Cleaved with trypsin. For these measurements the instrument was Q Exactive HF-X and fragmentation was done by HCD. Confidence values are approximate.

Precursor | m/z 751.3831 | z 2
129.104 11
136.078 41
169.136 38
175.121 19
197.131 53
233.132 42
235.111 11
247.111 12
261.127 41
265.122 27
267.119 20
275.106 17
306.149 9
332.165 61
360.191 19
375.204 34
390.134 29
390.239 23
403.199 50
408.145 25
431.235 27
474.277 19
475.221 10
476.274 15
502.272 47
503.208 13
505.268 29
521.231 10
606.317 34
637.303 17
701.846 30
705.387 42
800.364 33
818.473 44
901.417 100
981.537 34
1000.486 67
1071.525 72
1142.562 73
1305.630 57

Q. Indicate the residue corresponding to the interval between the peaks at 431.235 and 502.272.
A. The residue mass of alanine (A) is 71.037, which matches the gap of 71.037.

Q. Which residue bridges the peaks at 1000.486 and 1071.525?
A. That is a gap of 71.039, so it matches alanine (A) (residue mass 71.037).

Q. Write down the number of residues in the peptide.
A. The peptide is 13 residues long.

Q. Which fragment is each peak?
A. 175.121 y1, 375.204 y3, 637.303 y5, 800.364 y6, 901.417 y7, 1000.486 y8, 1071.525 y9, 1142.562 y10, 1305.630 y11, 701.846 y12++, 197.131 b2, 431.235 b4, 502.272 b5, 169.136 a2, 474.277 a5, 233.132 int. PY-CO, 235.111 int. YA, 247.111 int. TY-H2O, 261.127 int. PY, 265.122 int. TY, 306.149 int. YAA, 332.165 int. PYA, 136.078 Y immonium

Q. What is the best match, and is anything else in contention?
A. {"VPYAAVTYFDAER": "99%"}

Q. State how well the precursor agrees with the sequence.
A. With a calculated m/z of 751.3697, the error comes to +17.8 ppm.

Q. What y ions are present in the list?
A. y1, y3, y5, y6, y7, y8, y9, y10, y11 and y12.